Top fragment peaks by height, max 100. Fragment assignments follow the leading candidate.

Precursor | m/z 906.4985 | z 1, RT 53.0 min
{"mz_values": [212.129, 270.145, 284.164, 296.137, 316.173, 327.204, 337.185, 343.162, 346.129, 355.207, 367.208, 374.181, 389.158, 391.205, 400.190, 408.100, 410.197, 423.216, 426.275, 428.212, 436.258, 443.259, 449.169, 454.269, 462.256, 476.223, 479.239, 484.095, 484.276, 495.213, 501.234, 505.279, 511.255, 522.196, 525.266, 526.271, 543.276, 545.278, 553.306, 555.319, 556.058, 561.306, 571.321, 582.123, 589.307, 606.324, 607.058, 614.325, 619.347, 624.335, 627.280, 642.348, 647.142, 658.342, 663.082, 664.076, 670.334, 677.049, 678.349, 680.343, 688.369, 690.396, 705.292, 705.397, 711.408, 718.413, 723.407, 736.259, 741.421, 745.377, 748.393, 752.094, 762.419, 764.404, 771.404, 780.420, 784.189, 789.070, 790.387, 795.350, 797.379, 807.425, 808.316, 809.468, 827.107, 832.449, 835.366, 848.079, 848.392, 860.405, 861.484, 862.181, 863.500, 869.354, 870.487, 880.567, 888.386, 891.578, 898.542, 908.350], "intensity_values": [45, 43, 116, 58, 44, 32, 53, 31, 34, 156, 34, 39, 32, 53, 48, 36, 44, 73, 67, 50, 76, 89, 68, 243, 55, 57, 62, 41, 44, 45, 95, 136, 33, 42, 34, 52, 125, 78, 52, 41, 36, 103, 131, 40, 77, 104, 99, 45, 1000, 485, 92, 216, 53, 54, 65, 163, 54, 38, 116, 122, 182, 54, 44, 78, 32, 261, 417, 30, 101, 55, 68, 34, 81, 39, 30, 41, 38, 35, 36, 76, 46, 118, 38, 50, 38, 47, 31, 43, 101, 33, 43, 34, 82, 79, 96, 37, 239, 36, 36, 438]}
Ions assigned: 284.164 internal SVP, 367.208 b4-H2O, 423.216 y4, 454.269 internal PVSAV, 484.276 b5, 553.306 b6-H2O, 571.321 b6, 619.347 y6, 624.335 b7-H2O, 642.348 b7, 718.413 y7, 723.407 b8-H2O, 741.421 b8
Best match: TSVPVSAVF (almost certain, 99%)
Backbone bonds with an ion: 6 of 8
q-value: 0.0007
Precursor neutral mass: 905.491 Da
Residues whose order the peaks leave open: T1-S2, P4-V5

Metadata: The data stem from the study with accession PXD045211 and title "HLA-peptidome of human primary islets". The sample was prepared from Homo sapiens. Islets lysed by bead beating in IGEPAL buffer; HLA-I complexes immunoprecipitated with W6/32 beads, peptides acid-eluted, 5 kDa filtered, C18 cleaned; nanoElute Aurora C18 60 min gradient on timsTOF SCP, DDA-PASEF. Sample conditions: material: pancreatic islets; clinical group: non-diabetic donor; treatment: none (untreated); extract: HLA class I-bound peptides (W6/32 immunoprecipitation). Keep in mind that nobody digested this sample with a protease before measuring it. Acquired on timsTOF SCP.